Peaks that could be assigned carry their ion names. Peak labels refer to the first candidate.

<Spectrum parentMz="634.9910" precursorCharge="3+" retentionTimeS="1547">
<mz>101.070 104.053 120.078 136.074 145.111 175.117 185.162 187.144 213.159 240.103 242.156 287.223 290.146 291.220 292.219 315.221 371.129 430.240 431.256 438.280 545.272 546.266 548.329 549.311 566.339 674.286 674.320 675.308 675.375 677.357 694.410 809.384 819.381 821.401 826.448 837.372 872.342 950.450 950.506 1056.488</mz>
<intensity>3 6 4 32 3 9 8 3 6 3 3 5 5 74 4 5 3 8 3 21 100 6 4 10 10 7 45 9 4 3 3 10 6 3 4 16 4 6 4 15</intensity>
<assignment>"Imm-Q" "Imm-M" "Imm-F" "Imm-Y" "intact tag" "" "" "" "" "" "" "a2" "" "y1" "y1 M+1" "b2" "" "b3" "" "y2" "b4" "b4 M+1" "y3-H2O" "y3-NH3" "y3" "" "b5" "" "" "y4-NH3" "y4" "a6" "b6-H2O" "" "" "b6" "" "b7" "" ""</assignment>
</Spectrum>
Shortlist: {"(+144.10)-GLDDEYLQMQQFK(+144.10)": 0.99}
Molecular formula: C79[13C]6H131N19[15N]2O26S
Error: +3.9 ppm
Protein: Acid phosphatase (Class B) (COLO4_10586, A0A1R3K7X8)
Location: 204-216
Species: Corchorus olitorius
Precursor neutral mass: 1901.951 Da
Stretches of unproven order: G1-L2, Q8-M9

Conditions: The sample was sourced from Corchorus olitorius. Experimental condition: run type: fraction series; material: seedling extracellular matrix; extract: CaCl2-extracted cell wall proteins; itraq mix: uninfected control (114), Macrophomina phaseolina infected 24 h (115), 48 h (116), 96 h (117); fraction: SCX fraction 7. Digestion was done with trypsin. Instrument used: TripleTOF 6600.